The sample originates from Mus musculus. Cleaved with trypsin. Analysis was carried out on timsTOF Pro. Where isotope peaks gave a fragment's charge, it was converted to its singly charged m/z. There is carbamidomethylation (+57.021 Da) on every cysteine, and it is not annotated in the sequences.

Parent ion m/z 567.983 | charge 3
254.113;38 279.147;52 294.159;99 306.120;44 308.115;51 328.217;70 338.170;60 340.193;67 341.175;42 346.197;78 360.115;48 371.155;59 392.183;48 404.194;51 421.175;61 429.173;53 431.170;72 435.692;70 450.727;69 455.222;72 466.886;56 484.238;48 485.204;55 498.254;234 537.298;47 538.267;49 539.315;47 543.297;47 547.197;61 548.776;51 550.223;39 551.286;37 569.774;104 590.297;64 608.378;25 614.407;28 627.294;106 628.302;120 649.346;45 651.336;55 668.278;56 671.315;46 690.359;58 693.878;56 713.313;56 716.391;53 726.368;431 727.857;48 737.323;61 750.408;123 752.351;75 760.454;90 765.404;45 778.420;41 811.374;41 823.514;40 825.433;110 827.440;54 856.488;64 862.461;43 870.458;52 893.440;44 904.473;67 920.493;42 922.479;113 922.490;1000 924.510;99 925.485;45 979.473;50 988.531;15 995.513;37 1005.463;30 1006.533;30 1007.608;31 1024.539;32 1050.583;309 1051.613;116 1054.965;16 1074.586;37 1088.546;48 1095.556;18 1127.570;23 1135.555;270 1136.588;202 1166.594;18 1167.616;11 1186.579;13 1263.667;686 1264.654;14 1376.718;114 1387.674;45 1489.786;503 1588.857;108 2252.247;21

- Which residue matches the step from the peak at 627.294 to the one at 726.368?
  The two peaks differ by 99.074; this matches valine (V), residue mass 99.068.

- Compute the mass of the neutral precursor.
  Mass (neutral) 1700.927 Da, computed as (m/z − 1.00728) × 3.

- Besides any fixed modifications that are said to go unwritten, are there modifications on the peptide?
  None.

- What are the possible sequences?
  IVLNPDKPVVEWHR, probability 99%

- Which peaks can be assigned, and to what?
  NPDK internal: 455.222
y3: 498.254
PDKPV internal: 537.298
y4: 627.294
y5: 726.368
y6: 825.433
y7-H2O: 904.473
y7: 922.490
y8: 1050.583
y11: 1376.718
y12: 1489.786
y13: 1588.857

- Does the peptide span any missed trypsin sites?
  None.

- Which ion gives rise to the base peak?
  Peak m/z 922.490 -> y7: the last 7 residues (PVVEWHR), charge 1+.

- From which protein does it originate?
  ADP-dependent glucokinase (Adpgk, Q8VDL4), residues 444 to 457.

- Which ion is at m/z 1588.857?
  What appears at m/z 1588.857 is y13, namely the last 13 residues (VLNPDKPVVEWHR), charge 1+.